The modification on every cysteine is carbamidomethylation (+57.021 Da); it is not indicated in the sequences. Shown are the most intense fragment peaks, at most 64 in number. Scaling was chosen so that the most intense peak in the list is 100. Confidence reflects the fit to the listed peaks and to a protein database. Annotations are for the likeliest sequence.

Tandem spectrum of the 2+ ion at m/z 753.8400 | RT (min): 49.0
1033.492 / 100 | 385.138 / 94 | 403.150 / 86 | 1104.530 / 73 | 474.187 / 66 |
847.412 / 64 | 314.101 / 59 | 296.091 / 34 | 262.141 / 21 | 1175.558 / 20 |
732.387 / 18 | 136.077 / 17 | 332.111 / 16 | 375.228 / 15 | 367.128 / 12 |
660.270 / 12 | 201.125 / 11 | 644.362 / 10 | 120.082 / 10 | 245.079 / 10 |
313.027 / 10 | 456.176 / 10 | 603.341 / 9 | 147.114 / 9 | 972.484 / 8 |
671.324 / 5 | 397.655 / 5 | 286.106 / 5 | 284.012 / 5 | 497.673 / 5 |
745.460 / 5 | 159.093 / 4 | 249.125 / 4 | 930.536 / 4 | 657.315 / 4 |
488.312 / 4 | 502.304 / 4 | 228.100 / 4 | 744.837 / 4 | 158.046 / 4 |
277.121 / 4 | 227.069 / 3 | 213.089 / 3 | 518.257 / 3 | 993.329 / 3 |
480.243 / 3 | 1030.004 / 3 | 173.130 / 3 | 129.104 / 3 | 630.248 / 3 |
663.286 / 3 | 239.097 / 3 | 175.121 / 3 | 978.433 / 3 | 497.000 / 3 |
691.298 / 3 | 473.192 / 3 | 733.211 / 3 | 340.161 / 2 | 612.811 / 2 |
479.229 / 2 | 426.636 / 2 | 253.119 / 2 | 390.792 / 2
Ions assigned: {"147.114": "y1 +K", "262.141": "y2 +D", "375.228": "y3 +L", "488.312": "y4 +L", "603.341": "y5 +D", "732.387": "y6 +E", "847.412": "y7 +D", "1033.492": "y8 +W", "1104.530": "y9 +A", "1175.558": "y10 +A", "158.046": "b1 +[Acetyl]-D", "245.079": "b2 +S", "332.111": "b3 +S", "403.150": "b4 +A", "474.187": "b5 +A", "660.270": "b6 +W", "129.104": "y1-18", "227.069": "b2-18", "314.101": "b3-18", "385.138": "b4-18", "456.176": "b5-18", "744.837": "precursor-18^2+", "473.192": "int. DEDL", "159.093": "imm. W"}
Call: [Acetyl]-DSSAAWDEDLLDK, probability 99%
Modified residues: acetylation on the N-terminus | Molecular formula: C64H95N15O27 | Monoisotopic mass: 1505.6522 Da | Error: +8.8 ppm | Explained intensity: 76% | Bond coverage: 12 of 12 | Precursor neutral mass: 1505.665 Da

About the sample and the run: The origin of the sample is Homo sapiens. Digestion: trypsin. Fragmentation | HCD.